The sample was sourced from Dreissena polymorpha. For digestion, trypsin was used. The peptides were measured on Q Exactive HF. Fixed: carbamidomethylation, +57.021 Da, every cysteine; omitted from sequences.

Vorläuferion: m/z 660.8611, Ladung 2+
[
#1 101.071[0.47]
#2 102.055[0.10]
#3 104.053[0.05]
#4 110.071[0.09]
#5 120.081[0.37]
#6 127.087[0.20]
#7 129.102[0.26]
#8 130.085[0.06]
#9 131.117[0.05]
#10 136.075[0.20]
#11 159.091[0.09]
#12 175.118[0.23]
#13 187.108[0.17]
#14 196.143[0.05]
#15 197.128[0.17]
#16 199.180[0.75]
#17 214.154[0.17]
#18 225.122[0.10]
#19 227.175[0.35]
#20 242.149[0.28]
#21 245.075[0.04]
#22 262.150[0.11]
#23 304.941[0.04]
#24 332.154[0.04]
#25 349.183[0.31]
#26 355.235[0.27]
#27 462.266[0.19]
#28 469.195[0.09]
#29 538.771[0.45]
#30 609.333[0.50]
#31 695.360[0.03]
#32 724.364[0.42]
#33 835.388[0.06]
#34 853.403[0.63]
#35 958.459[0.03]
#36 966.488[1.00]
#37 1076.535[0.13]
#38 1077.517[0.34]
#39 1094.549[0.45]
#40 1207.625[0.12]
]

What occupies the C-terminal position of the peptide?
R, that is, arginine.

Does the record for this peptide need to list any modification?
None to report.

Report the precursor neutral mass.
Applying (m/z − 1.00728) × 2 yields 1319.708 Da.

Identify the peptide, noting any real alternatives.
ILQLEDFISSR - 99%

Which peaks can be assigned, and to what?
966.488 = y(8) | 199.180 = a(2) | 853.403 = y(7) | 609.333 = y(5) | 101.071 = immonium Q | 1094.549 = y(9) | 538.771 = y(9)-H2O^2+ | 724.364 = y(6) | 120.081 = immonium F | 227.175 = b(2) | 1077.517 = y(9)-NH3 | 349.183 = y(3) | 242.149 = int. LQ | 355.235 = b(3) | 175.118 = y(1) | 462.266 = y(4) | 214.154 = int. LQ-CO | 1076.535 = y(9)-H2O | 1207.625 = y(10) | 262.150 = y(2) | 102.055 = immonium E | 835.388 = y(7)-H2O | 245.075 = int. ED | 332.154 = y(3)-NH3 | 695.360 = b(6)-NH3

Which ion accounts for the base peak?
For m/z 966.488, the assignment is y(8): the last 8 residues (LEDFISSR), charge 1+.